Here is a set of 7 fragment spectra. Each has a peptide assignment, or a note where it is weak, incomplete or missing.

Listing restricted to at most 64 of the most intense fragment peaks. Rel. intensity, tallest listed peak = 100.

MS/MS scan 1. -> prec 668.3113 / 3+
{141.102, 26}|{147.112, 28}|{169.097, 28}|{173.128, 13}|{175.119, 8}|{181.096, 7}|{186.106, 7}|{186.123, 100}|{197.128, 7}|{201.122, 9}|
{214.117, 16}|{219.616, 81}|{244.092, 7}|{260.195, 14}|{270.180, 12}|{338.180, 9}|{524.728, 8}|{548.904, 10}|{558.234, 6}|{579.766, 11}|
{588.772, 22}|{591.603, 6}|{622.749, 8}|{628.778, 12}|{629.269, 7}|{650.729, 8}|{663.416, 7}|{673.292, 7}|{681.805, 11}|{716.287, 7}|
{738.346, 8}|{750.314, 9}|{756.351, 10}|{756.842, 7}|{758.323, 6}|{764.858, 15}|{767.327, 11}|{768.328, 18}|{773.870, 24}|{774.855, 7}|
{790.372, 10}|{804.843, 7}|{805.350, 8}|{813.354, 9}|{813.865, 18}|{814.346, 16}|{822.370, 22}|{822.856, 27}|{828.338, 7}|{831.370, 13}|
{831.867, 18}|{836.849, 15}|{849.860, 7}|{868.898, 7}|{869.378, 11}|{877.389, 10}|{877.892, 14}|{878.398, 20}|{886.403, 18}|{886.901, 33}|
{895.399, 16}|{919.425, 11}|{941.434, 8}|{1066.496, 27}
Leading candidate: NVQDAIADAEQRGEHALK with a calcium ion in place of two protons (+37.947 Da); the site is not settled
Posterior probability: 0.90
Protein's organism: Homo sapiens
Explained peaks: 147.112 -> y(1); 186.123 -> a(2); 214.117 -> b(2); 244.092 -> internal QD; 260.195 -> y(2); 579.766 -> y(10)-18^2; 588.772 -> y(10)^2; 673.292 -> y(12)-17^2; 681.805 -> y(12)^2; 738.346 -> y(13)^2; 764.858 -> y(14)-18^2; 773.870 -> y(14)^2; 822.370 -> y(15)-18^2; 822.856 -> y(15)-17^2; 828.338 -> b(15)-17^2; 831.370 -> y(15)^2; 831.867 -> y(15)^2 13C; 836.849 -> b(15)^2; 886.403 -> y(16)-18^2; 886.901 -> y(16)-17^2; 895.399 -> y(16)^2

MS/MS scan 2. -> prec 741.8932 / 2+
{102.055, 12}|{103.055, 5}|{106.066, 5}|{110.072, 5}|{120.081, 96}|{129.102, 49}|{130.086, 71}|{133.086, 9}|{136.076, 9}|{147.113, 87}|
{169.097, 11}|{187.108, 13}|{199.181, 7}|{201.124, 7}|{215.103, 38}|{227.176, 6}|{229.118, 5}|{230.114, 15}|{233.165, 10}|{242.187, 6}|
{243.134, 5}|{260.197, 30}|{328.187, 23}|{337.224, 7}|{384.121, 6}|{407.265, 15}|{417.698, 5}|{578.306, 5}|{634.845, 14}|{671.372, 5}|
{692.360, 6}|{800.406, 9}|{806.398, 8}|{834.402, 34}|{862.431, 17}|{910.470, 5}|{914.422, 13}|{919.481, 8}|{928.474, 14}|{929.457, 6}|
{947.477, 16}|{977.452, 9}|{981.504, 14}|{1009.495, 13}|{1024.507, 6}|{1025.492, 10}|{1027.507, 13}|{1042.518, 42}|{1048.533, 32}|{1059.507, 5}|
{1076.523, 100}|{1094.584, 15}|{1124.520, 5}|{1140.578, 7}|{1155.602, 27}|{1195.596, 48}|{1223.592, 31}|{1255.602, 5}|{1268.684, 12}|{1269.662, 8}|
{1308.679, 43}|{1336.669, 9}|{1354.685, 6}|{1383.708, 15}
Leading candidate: VDLLNQEIEFLK and a sodium ion in place of a proton (+21.982 Da), position not fixed by the fragments
Posterior probability: 0.90
Protein's organism: Homo sapiens
Explained peaks: 102.055 -> imm E; 120.081 -> imm F; 129.102 -> y(1)-18; 130.086 -> y(1)-17; 147.113 -> y(1); 187.108 -> a(2); 199.181 -> internal LL-28; 201.124 -> internal DL-28; 215.103 -> b(2); 227.176 -> internal LL; 229.118 -> internal DL; 242.187 -> y(2)-18; 243.134 -> internal EI; 260.197 -> y(2); 328.187 -> b(3); 407.265 -> y(3); 578.306 -> y(9)^2; 634.845 -> y(10)^2; 671.372 -> y(5); 692.360 -> y(11)^2; 910.470 -> y(7)-18; 928.474 -> y(7); 1024.507 -> y(8)-18; 1025.492 -> y(8)-17; 1042.518 -> y(8); 1048.533 -> a(9); 1076.523 -> b(9); 1155.602 -> y(9); 1195.596 -> a(10); 1223.592 -> b(10); 1268.684 -> y(10); 1308.679 -> a(11); 1336.669 -> b(11); 1383.708 -> y(11)

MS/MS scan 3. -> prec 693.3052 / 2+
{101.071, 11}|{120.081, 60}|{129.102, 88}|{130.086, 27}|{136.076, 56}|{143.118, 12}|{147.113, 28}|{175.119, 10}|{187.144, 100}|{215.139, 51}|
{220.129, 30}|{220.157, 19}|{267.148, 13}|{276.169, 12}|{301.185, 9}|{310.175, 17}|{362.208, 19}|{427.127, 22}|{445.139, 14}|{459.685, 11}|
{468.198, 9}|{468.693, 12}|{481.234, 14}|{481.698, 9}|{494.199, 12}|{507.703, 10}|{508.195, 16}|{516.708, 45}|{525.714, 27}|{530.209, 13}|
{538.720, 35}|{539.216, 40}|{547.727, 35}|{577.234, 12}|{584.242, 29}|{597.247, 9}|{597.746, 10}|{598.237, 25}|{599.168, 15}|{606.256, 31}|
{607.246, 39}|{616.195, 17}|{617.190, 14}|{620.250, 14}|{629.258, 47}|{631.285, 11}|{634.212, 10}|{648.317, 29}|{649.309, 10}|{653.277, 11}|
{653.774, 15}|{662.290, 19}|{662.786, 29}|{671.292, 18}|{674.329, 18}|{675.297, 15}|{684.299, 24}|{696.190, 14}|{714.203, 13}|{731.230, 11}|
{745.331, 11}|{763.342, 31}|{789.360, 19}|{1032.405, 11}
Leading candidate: TIFFKDDGNYK and a calcium ion in place of two protons (+37.947 Da), position not fixed by the fragments
Posterior probability: 0.90
Protein's organism: Aequorea victoria
Explained peaks: 120.081 -> imm F; 129.102 -> y(1)-18; 130.086 -> y(1)-17; 136.076 -> imm Y; 147.113 -> y(1); 187.144 -> a(2); 215.139 -> b(2); 310.175 -> y(2); 362.208 -> b(3); 481.234 -> y(4); 481.698 -> b(8)^2; 530.209 -> b(9)-17^2; 538.720 -> b(9)^2; 577.234 -> y(9)-18^2; 616.195 -> y(5)-18; 617.190 -> y(5)-17; 620.250 -> b(10)^2; 634.212 -> y(5); 684.299 -> parent-18^2; 731.230 -> y(6)-18

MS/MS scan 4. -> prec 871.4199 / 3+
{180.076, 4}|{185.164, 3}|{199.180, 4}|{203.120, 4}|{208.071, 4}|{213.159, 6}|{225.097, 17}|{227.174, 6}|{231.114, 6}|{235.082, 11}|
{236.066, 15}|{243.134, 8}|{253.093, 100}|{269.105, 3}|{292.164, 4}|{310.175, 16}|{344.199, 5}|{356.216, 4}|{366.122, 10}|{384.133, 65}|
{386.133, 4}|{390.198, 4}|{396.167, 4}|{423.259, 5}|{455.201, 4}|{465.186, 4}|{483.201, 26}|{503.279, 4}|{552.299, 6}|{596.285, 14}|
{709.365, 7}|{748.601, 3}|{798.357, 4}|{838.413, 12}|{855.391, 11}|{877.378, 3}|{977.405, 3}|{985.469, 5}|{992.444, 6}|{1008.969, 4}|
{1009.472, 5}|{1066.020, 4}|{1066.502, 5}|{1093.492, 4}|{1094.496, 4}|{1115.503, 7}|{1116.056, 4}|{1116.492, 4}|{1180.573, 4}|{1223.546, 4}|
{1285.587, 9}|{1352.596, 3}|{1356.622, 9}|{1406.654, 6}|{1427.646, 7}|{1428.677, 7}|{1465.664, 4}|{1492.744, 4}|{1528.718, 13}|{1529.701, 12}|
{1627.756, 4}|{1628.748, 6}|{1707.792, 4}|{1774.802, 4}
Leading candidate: not identified

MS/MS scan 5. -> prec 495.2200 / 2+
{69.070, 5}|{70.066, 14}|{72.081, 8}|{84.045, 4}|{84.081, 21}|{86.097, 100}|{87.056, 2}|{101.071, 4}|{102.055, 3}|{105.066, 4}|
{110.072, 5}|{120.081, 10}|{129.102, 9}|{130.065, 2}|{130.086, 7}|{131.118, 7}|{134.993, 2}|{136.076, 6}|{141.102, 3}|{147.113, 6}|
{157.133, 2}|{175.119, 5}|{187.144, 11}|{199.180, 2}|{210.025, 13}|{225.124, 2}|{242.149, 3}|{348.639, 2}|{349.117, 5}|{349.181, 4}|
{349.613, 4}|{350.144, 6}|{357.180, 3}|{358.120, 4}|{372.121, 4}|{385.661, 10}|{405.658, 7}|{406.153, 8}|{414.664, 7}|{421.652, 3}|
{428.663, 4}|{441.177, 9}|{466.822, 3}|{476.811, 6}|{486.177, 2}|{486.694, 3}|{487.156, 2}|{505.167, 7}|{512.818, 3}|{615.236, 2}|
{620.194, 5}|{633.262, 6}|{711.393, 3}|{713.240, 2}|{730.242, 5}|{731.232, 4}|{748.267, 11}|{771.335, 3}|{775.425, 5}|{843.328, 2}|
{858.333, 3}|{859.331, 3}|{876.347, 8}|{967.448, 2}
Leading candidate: unidentified

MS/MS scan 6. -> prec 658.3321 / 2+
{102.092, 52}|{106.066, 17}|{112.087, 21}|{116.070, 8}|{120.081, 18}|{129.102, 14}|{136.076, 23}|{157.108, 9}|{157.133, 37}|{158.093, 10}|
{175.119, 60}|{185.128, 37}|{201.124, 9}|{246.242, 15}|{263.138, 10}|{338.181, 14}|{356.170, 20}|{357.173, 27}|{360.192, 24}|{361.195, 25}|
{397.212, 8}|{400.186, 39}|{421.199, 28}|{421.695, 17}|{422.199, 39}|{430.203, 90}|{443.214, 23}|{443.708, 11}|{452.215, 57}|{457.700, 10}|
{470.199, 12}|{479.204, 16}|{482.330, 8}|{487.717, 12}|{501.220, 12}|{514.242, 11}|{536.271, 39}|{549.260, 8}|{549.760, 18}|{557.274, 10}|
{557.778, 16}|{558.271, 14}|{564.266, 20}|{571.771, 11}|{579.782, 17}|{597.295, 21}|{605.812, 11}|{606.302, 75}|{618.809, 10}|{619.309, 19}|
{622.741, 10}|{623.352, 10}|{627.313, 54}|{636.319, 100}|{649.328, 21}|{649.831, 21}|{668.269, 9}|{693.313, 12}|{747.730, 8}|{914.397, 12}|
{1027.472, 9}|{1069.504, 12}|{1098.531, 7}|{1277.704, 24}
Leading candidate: LALDLEIATYR + a calcium ion in place of two protons (+37.947 Da) (site open)
Posterior probability: 0.45
Next best: LALDIEIATYR and a calcium ion in place of two protons (+37.947 Da), position not fixed by the fragments (prob. 0.45)
Explained peaks for the leading candidate: 112.087 -> imm R-17; 136.076 -> imm Y; 157.108 -> y(1)-18; 157.133 -> a(2); 158.093 -> y(1)-17; 175.119 -> y(1); 185.128 -> b(2); 338.181 -> y(2); 422.199 -> y(3)-17; 501.220 -> y(8)-17^2; 564.266 -> b(5); 623.352 -> y(5); 649.328 -> parent-18^2; 649.831 -> parent-18^2 13C; 693.313 -> b(6)

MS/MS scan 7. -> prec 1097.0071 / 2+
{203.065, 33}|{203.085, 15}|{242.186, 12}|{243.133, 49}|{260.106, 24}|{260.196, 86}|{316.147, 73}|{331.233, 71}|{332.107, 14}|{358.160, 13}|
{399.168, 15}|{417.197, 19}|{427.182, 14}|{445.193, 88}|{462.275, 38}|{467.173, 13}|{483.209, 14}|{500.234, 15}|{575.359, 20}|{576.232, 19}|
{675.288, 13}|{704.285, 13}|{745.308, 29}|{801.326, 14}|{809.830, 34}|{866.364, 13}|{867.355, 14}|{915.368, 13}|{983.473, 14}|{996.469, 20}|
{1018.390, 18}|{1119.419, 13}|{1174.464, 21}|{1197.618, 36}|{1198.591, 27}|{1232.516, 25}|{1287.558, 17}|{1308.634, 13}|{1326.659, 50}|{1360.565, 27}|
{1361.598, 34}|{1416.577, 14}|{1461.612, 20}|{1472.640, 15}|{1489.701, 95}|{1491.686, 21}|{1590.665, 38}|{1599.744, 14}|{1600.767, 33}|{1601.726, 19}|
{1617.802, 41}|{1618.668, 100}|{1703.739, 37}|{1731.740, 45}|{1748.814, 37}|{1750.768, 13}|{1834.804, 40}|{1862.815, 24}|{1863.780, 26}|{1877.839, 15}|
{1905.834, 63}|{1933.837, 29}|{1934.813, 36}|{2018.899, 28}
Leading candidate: SDLEMQYETLQEELMALK + a sodium ion in place of a proton (+21.982 Da) (site open)
Posterior probability: 0.90
Protein's organism: Homo sapiens
Explained peaks: 203.065 -> b(2); 203.085 -> internal MA; 242.186 -> y(2)-18; 243.133 -> internal LE; 260.106 -> internal MQ; 260.196 -> y(2); 316.147 -> b(3); 331.233 -> y(3); 358.160 -> internal DLE; 417.197 -> a(4); 427.182 -> b(4)-18; 445.193 -> b(4); 462.275 -> y(4); 500.234 -> internal LQEE; 575.359 -> y(5); 576.232 -> b(5); 704.285 -> b(6); 867.355 -> b(7); 1018.390 -> b(8); 1119.419 -> b(9); 1232.516 -> b(10); 1308.634 -> y(11)-18; 1326.659 -> y(11); 1360.565 -> b(11); 1489.701 -> y(12); 1590.665 -> a(13); 1599.744 -> y(13)-18; 1600.767 -> y(13)-17; 1617.802 -> y(13); 1618.668 -> b(13); 1703.739 -> a(14); 1731.740 -> b(14); 1748.814 -> y(14); 1862.815 -> b(15); 1877.839 -> y(15); 1933.837 -> b(16)

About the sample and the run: The material is from Plasmodium falciparum 3D7. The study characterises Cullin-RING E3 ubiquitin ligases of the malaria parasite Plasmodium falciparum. The protease used was trypsin. Fragment spectra were generated by HCD and measured on Q Exactive HF.